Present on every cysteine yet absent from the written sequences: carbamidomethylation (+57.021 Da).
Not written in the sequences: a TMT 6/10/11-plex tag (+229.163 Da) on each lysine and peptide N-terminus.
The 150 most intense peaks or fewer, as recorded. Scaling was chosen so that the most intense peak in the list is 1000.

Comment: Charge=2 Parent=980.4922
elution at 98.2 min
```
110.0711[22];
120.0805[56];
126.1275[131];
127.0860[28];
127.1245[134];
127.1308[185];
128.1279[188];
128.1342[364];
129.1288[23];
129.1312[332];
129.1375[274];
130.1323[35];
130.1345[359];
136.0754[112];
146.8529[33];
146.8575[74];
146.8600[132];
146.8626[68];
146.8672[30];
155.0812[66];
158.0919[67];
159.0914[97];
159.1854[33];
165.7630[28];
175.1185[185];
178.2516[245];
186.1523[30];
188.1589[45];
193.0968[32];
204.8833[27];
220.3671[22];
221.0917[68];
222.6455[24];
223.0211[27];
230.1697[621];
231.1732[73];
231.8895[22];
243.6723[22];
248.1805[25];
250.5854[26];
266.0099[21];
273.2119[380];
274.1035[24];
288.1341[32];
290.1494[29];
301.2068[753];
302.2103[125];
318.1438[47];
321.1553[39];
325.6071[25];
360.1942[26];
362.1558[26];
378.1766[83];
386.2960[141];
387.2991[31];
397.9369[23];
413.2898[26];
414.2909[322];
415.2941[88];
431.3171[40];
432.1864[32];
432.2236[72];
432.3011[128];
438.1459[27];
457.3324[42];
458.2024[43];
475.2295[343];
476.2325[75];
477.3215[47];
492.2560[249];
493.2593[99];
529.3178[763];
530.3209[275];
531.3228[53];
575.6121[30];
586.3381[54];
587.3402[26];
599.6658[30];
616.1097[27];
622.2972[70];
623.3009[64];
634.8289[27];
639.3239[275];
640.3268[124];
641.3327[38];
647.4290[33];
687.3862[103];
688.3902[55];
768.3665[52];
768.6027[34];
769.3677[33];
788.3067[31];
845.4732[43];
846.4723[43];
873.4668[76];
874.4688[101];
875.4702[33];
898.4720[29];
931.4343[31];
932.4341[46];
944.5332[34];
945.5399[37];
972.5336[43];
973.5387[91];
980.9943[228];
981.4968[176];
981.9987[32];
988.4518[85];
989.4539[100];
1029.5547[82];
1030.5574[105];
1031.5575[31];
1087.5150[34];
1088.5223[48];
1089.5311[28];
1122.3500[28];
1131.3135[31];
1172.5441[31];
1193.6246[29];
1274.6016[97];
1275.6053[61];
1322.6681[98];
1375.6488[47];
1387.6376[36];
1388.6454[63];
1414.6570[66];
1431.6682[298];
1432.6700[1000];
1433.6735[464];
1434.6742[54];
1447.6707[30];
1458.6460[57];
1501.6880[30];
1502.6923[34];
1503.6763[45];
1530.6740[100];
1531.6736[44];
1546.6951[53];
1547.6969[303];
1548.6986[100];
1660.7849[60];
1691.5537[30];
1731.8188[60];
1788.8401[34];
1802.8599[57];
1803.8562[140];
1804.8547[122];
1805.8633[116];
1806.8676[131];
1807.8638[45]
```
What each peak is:
imm(F) 120.0805
reporter ion 126.1275
PG-CO internal 127.0860
reporter ion 127.1245
reporter ion 127.1308
reporter ion 128.1279
reporter ion 128.1342
reporter ion 129.1288
reporter ion 129.1312
reporter ion 129.1375
reporter ion 130.1323
reporter ion 130.1345
imm(Y) 136.0754
PG internal 155.0812
y1-NH3 158.0919
imm(W) 159.0914
y1 175.1185
GY-CO internal 193.0968
GY internal 221.0917
tag ion 230.1697
tag ion+i 231.1732
a1 273.2119
N[Deamidated]GT internal 274.1035
TW internal 288.1341
b1 301.2068
b1+i 302.2103
PGY internal 318.1438
y2-NH3 321.1553
y3-NH3 378.1766
a2 386.2960
a2+i 387.2991
b2 414.2909
b2+i 415.2941
y4-NH3 475.2295
y4-NH3+i 476.2325
y4 492.2560
y4+i 493.2593
b3 529.3178
b3+i 530.3209
b3+2i 531.3228
b4 586.3381
b4+i 587.3402
y5-NH3 622.2972
y5 639.3239
y5+i 640.3268
y5+2i 641.3327
b5 687.3862
b5+i 688.3902
y6 768.3665
y6+i 769.3677
a6 845.4732
a6+i 846.4723
b6 873.4668
y7 931.4343
a7 944.5332
a7+i 945.5399
b7 972.5336
y8 988.4518
y8+i 989.4539
b8 1029.5547
b8+i 1030.5574
b8+2i 1031.5575
y9 1087.5150
y12 1431.6682
y13 1546.6951
Rank 1: AIN[Deamidated]GTWVGYEFPGYR (prob. 0.99)
Monoisotopic mass: 1958.9730 Da; Matched intensity: 60%; Bonds covered: 12 of 14

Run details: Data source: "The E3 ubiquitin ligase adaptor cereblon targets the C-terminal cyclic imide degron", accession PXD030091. Species listed for the study: Homo sapiens and Bos taurus. The study maps C-terminal cyclic imide post-translational modifications in proteins and tests whether the E3 ligase adaptor cereblon recognises them as degrons. Proteomes of tissues (red blood cells, bovine lens) and human cell lines were profiled by TMT-labelled quantitative proteomics to see how cereblon regulates these modifications globally. Enzymatic digestion was performed using trypsin. Acquired on Orbitrap Fusion Lumos with HCD.